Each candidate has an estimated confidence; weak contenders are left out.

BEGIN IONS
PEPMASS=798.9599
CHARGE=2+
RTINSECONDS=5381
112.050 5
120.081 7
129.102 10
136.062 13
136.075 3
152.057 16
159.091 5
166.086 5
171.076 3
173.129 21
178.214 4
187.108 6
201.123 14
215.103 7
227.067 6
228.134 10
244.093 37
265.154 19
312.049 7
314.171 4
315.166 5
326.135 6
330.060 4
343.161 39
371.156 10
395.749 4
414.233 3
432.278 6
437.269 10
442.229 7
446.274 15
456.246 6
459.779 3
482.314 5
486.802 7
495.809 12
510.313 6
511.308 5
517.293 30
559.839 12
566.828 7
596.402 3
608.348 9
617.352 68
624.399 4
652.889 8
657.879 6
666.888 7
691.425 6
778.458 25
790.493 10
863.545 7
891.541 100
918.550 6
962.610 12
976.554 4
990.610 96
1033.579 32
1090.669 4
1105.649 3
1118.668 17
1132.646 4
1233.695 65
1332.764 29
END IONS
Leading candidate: TVGPRGPLLVQDVVF - 0.99
Calculated mass: 1595.9035 Da
Precursor error: +1.1 ppm
Backbone bonds with an ion: 8 of 14
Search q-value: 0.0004
Precursor neutral mass: 1595.905 Da
Residues whose order the peaks leave open: T1-V2, G3-L8
Interpreted peaks: b9+ at 891.541, b10+ at 990.610, b12++ at 617.352, b12+ at 1233.695, internal-VQD at 343.161, internal-QD at 244.093, b13+ at 1332.764, b8+ at 778.458, a2+ at 173.129, y2+ at 265.154, b11+ at 1118.668, b9++ at 446.274, b2+ at 201.123, b11++ at 559.839, a10+ at 962.610, b10++ at 495.809, internal-VQ at 228.134, b9-H2O++ at 437.269, b12-H2O++ at 608.348, immonium F at 120.081, a9+ at 863.545, b13++ at 666.888, internal-DV at 215.103, internal-VQDV at 442.229, b10-H2O++ at 486.802, internal-DV-CO at 187.108, b13-H2O++ at 657.879, internal-LVQD at 456.246, y1+ at 166.086, internal-DVV at 314.171, a11+ at 1090.669

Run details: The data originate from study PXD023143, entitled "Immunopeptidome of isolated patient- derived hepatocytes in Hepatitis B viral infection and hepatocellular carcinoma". Material from Homo sapiens was analysed. Sample details: extract: HLA-I bound peptides (immunoprecipitation). No digest: the peptides were measured without adding a protease. Run on Orbitrap Fusion Lumos, fragmented with HCD.